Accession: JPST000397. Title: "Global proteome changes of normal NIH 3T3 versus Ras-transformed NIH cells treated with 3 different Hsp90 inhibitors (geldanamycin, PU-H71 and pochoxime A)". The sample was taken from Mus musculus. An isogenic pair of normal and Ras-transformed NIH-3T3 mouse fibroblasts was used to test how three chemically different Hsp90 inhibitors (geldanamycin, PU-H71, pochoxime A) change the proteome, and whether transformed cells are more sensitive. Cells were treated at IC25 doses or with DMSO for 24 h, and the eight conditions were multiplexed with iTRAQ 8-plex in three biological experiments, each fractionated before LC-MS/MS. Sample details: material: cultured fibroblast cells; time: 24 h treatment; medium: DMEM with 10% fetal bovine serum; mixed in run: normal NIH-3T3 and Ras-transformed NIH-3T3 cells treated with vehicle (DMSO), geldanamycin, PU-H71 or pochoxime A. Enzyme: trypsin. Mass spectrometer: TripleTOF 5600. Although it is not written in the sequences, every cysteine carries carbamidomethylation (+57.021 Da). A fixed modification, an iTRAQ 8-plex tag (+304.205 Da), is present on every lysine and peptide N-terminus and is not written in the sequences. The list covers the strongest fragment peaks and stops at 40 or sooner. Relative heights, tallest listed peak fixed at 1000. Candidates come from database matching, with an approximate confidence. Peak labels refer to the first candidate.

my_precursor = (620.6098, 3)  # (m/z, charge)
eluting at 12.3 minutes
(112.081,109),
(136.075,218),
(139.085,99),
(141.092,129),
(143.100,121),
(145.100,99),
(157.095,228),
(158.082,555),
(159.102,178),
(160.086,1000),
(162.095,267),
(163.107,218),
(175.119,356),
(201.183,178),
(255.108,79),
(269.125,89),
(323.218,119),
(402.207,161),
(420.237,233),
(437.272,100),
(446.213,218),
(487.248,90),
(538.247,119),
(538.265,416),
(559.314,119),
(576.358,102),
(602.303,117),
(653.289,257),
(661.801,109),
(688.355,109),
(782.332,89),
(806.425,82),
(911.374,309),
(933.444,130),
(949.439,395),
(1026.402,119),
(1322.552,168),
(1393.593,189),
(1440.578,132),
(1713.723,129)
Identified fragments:
Imm-Y 136.075
y(1)+ 175.119
b(1)+ 420.237
y(4)+ 538.265
b(2)-NH3+ 559.314
y(5)+ 653.289
b(3)-NH3+ 688.355
y(6)+ 782.332
y(7)+ 911.374
b(5)+ 949.439
y(8)+ 1026.402
b(8)+ 1322.552
b(9)+ 1393.593
y(11)+ 1440.578
Call: DREEDEEDAYER
Match confidence: very strong
Competing matches: none close
Chemical formula: C68[13C]7H114N21[15N]O33; Bonds covered: 8 of 11; Order taken from the database: R2-E4, Y10-E11